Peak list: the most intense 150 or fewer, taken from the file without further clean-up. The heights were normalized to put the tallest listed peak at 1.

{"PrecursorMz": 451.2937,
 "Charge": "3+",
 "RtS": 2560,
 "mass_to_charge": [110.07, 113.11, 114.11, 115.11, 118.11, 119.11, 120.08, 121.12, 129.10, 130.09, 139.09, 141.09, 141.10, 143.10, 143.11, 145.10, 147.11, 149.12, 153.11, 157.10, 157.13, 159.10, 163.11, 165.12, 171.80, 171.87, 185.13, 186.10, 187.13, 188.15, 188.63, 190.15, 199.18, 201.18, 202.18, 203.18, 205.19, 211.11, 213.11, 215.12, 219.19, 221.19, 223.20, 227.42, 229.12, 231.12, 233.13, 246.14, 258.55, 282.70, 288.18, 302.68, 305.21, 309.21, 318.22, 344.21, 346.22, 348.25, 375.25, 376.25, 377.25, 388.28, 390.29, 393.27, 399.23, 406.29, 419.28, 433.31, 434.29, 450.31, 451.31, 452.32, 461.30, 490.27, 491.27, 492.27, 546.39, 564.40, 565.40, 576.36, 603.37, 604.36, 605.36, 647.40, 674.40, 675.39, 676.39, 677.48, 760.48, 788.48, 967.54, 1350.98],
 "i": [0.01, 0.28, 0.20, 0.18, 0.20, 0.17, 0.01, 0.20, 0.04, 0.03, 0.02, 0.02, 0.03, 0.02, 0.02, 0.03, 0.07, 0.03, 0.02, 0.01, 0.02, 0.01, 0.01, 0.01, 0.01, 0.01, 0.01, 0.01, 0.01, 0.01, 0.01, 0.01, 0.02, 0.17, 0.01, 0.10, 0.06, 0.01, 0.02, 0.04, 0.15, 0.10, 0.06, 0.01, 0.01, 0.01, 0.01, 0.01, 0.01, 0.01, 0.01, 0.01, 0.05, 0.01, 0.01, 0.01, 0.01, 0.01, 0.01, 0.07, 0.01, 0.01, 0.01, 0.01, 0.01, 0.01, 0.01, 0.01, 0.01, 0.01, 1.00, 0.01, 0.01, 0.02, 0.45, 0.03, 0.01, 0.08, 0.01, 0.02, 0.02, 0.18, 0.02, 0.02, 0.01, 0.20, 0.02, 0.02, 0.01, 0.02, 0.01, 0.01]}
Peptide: [iTRAQ8plex]-ADIALLK[iTRAQ8plex] - 0.75; else [iTRAQ8plex]-ADIALIK[iTRAQ8plex] - 0.20
The I/L forms fit the peaks equally well.
Measured neutral mass: 1350.859 Da
Peak annotations under the best match: 113.11: reporter; 114.11: reporter; 115.11: reporter; 118.11: reporter; 119.11: reporter; 121.12: reporter; 157.13: IA-28 internal; 185.13: IA internal; 229.12: DI internal; 282.70: y2(2+); 305.21: intact tag; 348.25: a1; 376.25: b1; 377.25: b1 iso1; 433.31: y1-18; 434.29: y1-17; 491.27: b2; 492.27: b2 iso1; 546.39: y2-18; 564.40: y2; 565.40: y2 iso1; 576.36: a3; 604.36: b3; 605.36: b3 iso1; 647.40: a4; 675.39: b4; 676.39: b4 iso1; 677.48: y3; 760.48: a5; 788.48: b5

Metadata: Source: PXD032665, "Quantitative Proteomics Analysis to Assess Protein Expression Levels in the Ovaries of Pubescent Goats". Organism: Capra hircus. Ovarian proteins extracted, trypsin digested, iTRAQ labelled and pooled; Easy-nLC 1200 C18 nano-LC (60 min gradient) coupled to Orbitrap Exploris 480, nano-ESI positive, data-dependent acquisition with HCD. Digested with trypsin.